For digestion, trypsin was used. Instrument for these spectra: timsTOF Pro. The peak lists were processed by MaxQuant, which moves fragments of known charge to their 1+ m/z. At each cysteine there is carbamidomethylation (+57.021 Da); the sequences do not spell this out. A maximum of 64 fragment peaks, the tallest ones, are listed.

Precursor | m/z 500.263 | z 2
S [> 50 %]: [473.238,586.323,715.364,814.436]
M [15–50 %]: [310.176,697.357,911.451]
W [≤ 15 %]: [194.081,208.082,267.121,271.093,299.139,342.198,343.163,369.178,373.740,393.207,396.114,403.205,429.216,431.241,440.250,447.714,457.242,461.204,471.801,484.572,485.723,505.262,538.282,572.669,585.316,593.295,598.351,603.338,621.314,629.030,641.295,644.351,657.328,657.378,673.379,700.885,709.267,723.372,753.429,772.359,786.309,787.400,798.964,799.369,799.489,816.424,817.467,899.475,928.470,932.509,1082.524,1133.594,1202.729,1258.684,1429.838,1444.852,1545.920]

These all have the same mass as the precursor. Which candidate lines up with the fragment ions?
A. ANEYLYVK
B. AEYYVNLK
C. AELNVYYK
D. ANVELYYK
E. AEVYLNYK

Selected: D, ANVELYYK.

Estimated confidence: 99%
Marked peaks: y4+ (586.323), y5+ (715.364), y6+ (814.436), y3+ (473.238), y2+ (310.176), y5-H2O+ (697.357), y7-NH3+ (911.451), y7+ (928.470), int. VELY (505.262), int. NVE (343.163)